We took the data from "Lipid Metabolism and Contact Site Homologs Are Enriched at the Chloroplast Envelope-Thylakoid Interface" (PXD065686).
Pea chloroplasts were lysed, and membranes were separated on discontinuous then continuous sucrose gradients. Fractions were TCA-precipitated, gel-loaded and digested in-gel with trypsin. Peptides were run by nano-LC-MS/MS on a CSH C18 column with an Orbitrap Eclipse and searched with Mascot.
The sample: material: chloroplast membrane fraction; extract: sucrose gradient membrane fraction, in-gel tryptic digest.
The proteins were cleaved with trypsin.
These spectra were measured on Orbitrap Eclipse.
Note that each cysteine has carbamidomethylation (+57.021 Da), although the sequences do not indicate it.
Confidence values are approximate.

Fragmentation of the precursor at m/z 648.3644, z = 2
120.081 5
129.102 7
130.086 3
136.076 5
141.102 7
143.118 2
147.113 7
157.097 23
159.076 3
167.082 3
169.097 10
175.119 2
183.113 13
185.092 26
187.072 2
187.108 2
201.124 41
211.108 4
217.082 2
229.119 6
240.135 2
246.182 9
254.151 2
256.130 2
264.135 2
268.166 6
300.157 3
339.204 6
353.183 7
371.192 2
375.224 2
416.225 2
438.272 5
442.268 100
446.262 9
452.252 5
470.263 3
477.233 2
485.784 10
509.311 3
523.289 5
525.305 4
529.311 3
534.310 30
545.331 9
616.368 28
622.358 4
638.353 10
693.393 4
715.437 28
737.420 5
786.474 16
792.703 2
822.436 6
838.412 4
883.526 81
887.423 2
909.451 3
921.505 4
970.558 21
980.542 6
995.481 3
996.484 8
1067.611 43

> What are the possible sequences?
EVPSPAVAVAEVK
P(correct): 99%
Could also be: none close

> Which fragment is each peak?
- 147.113: y1
- 246.182: y2
- 375.224: y3
- 446.262: y4
- 545.331: y5
- 616.368: y6
- 715.437: y7
- 786.474: y8
- 883.526: y9
- 442.268: y9²⁺
- 970.558: y10
- 485.784: y10²⁺
- 1067.611: y11
- 534.310: y11²⁺
- 229.119: b2
- 921.505: b10
- 129.102: y1-H2O
- 130.086: y1-NH3
- 525.305: y11-H2O²⁺
- 211.108: b2-H2O
- 201.124: a2
- 141.102: internal PA-CO
- 157.097: internal PS-CO
- 167.082: internal PS-H2O
- 169.097: internal PA
- 185.092: internal PS
- 256.130: internal SPA
- 268.166: internal PAV
- 300.157: internal VAE
- 339.204: internal PAVA
- 353.183: internal PSPA
- 371.192: internal AVAE
- 438.272: internal PAVAV
- 452.252: internal PSPAV
- 509.311: internal PAVAVA
- 523.289: internal PSPAVA

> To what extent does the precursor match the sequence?
The m/z calculates to 648.3639, so the error is +0.8 ppm.

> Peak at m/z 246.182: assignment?
m/z 246.182 is due to y2, that is, the last 2 residues (VK), charge 1+.

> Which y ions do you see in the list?
y1, y2, y3, y4, y5, y6, y7, y8, y9, y10 and y11.